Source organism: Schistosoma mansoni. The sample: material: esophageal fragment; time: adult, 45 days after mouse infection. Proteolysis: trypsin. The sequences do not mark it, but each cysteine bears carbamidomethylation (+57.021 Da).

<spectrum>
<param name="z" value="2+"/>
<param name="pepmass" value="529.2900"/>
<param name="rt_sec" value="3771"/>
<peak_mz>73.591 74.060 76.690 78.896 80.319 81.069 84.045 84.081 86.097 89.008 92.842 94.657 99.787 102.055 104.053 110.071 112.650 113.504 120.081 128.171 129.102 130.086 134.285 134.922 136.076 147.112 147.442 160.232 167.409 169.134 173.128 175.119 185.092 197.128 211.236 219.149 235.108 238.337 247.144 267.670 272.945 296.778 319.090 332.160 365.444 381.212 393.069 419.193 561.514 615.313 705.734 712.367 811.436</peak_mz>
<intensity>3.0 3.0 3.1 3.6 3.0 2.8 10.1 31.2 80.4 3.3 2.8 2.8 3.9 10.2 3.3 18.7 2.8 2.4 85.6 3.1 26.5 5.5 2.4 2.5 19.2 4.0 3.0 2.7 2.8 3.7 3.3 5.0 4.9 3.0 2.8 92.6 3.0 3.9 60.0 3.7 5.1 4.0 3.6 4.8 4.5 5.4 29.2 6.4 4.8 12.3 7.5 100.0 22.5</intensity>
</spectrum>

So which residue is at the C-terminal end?
The residue is lysine (K).

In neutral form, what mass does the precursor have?
That works out to 1056.565 Da: (m/z − 1.00728) × 2.

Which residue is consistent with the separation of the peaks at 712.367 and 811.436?
The residue matching the gap of 99.069 is valine (V), residue mass 99.068.

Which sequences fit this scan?
FVVPSFSFK (firm, 99%)

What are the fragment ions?
84.081	K-NH3 immonium
120.081	F immonium
129.102	y1-H2O
130.086	y1-NH3
147.112	y1
169.134	internal VP-CO
185.092	internal PS
197.128	internal VP
219.149	a2
235.108	internal SF
247.144	b2
332.160	internal PSF
381.212	y3
419.193	internal PSFS
615.313	y5
712.367	y6
811.436	y7